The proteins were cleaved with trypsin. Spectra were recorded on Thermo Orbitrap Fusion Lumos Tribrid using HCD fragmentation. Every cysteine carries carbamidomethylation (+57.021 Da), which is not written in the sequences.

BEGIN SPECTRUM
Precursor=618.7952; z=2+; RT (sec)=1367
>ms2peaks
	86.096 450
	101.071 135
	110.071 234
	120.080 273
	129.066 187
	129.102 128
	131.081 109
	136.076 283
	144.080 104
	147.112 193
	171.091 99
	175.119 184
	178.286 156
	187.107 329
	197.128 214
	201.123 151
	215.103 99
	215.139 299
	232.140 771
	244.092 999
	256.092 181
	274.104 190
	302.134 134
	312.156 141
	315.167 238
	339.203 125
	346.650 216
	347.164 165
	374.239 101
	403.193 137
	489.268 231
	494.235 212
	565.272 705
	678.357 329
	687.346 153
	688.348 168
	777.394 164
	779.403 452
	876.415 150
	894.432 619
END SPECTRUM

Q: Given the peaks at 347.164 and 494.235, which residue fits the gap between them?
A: A residue mass of 147.068, that of phenylalanine (F), matches the observed gap of 147.071.

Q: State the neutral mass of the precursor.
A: A neutral mass of 1235.576 Da follows from (m/z − 1.00728) × 2.

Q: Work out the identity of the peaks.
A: 244.092 b3 | 232.140 y2 | 565.272 y5 | 894.432 y8 | 779.403 y7 | 86.096 imm L/I | 187.107 int(DV-CO) | 678.357 y6 | 215.139 int(TL) | 120.080 imm F | 197.128 int(TL-H2O) | 494.235 y4 | 129.066 b2 | 175.119 y1 | 347.164 y3 | 876.415 y8-H2O | 101.071 a2 | 215.103 int(DV)

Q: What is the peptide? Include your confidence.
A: AGDVDTLAFDGR (0.99)

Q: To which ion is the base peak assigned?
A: m/z 244.092 is labelled b3, which refers to the first 3 residues (AGD), charge 1+.

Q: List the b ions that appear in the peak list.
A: b2 and b3.

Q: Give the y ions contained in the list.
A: y1, y2, y3, y4, y5, y6, y7 and y8.